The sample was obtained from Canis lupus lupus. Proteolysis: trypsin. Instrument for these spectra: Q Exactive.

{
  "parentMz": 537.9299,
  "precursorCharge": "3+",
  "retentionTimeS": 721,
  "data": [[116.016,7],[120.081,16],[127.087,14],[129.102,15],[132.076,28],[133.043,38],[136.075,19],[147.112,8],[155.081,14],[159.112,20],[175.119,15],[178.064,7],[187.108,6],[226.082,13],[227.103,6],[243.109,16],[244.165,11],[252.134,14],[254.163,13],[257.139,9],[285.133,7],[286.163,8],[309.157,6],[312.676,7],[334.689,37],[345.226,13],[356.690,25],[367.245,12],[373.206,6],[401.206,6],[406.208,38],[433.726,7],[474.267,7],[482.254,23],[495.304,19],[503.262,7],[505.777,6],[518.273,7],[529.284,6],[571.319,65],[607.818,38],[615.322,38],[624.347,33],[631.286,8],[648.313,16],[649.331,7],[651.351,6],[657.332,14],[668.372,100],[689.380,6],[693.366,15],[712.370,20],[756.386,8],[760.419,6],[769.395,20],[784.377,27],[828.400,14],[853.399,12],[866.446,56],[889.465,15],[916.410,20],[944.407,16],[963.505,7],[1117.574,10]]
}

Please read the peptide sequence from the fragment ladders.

Precursor record: m/z 537.9299 | charge 3+ | neutral mass 1610.768 Da.

y series, C-terminal end first, starting from the mass of water plus a proton (19.018):
y1 175.119: +156.101 = R
y3 345.226: +170.107 = possibly A + V, or G + L/I
y4 474.267: +129.041 = E
y5 571.319: +97.052 = P
y6 668.372: +97.053 = P
y7 828.400: +160.028 = C(+57.02)
MH+ - last y ion: 783.38 = a gap (residues unknown)

Take a proton (1.007) as the start and read the b series from the N-terminus:
b2 254.163: +253.156 = possibly P + R
b3 367.245: +113.082 = L/I
b4 495.304: +128.059 = Q
b5 624.347: +129.043 = E
b6 784.377: +160.030 = C(+57.02)
b7 944.407: +160.030 = C(+57.02)

The steps fix [253.156 Da]LQEC[+57.0215]C[+57.0215]PPE[170.107 Da]R, where a mass stands for residues that they leave open. Each L may be isoleucine.

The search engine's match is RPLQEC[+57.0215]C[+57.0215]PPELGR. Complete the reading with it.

RP weighs 253.154, for the gap of 253.156.
LG weighs 170.106, for the gap of 170.107.
The whole peptide comes to 1610.766 Da, against 1610.768 measured.

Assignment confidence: secure, 99%
Fragment matches: 668.372 (y6); 571.319 (y5); 133.043 (imm C(cam)); 334.689 (y6(2+)); 624.347 (b5); 784.377 (b6); 916.410 (a7); 495.304 (b4); 944.407 (b7); 175.119 (y1); 828.400 (y7); 345.226 (y3); 254.163 (b2); 367.245 (b3); 286.163 (y5(2+)); 756.386 (a6); 474.267 (y4); 312.676 (b5(2+)); 651.351 (y6-17)